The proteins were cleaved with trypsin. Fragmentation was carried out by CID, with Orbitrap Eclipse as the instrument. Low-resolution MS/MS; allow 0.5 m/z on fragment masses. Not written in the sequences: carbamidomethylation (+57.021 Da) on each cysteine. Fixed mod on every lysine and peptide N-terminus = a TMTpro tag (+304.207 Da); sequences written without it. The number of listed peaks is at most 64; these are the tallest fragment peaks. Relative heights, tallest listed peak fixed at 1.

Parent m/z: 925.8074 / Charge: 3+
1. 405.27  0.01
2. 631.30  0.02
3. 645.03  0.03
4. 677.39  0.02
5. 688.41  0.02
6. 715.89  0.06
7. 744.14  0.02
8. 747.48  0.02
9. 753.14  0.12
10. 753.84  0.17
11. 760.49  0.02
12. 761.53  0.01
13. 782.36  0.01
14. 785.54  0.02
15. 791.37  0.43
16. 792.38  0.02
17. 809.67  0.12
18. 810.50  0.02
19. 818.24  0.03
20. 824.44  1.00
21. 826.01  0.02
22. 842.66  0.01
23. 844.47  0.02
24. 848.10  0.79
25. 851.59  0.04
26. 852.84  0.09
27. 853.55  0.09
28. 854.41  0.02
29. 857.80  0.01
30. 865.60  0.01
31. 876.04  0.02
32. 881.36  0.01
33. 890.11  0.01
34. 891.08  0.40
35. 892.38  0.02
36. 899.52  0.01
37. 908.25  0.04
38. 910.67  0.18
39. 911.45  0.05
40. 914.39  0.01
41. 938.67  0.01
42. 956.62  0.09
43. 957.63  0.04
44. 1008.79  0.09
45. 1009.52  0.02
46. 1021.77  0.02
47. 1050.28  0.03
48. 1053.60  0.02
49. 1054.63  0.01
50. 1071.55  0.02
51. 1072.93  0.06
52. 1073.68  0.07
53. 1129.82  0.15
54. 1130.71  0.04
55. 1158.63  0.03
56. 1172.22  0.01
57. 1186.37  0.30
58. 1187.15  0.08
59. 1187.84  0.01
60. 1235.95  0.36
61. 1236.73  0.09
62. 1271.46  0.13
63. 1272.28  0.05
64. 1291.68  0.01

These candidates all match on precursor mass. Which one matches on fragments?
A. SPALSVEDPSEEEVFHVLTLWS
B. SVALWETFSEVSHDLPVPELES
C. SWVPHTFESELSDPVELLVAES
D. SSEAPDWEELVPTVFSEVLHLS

Answer: C, SWVPHTFESELSDPVELLVAES.

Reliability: 99%
Fragment assignments: b8++ = 645.03 | b10++ = 753.14 | b11++ = 809.67 | b12++ = 852.84 | b13++ = 910.67 | y9+ = 956.62 | y9+ isotope = 957.63 | b15++ = 1008.79 | y19++ = 1050.28 | y10+ = 1071.55 | b16++ = 1072.93 | b17++ = 1129.82 | y11+ = 1158.63 | b18++ = 1186.37 | b19++ = 1235.95 | b20++ or y12+ = 1271.46